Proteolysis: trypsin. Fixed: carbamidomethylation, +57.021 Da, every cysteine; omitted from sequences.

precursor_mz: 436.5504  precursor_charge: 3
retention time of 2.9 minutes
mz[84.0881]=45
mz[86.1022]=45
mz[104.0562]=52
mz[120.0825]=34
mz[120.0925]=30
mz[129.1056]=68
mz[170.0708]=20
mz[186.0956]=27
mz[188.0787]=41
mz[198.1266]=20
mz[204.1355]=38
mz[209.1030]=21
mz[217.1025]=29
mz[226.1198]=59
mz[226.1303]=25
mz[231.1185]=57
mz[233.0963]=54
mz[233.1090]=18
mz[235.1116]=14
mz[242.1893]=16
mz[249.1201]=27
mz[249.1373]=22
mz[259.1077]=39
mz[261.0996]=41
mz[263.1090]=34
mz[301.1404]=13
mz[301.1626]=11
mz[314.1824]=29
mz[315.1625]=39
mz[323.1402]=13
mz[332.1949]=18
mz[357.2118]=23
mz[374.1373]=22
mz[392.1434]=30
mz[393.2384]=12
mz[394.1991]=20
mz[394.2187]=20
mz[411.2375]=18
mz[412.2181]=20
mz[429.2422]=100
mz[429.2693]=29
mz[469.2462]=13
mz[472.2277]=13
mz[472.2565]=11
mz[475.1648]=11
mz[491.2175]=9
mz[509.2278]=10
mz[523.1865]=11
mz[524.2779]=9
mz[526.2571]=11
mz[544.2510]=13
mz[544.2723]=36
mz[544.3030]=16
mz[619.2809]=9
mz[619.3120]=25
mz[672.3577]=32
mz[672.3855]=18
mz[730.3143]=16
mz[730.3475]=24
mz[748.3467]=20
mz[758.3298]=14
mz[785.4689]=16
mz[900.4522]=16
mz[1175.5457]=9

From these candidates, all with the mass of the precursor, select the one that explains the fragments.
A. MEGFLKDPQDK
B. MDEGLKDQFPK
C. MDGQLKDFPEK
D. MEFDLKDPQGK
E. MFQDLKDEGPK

Option D: MEFDLKDPQGK.

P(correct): 0.99
Assigned peaks: 104.06: a1+; 120.08: imm. F; 129.11: y1-H2O+; 204.14: y2+; 233.10: a2+; 261.10: b2+; 314.18: y3-H2O+; 315.16: y3-NH3+; 332.19: y3+; 357.21: internal DLK; 374.14: internal EFD-H2O; 392.14: internal EFD; 393.24: y7++; 411.24: y4-H2O+; 412.22: y4-NH3+; 429.24: y4+; 469.25: internal KDPQ; 523.19: b4+; 524.28: y9++; 526.26: y5-H2O+; 544.25: b9-NH3++; 544.27: y5+; 672.36: y6+; 785.47: y7+; 900.45: y8+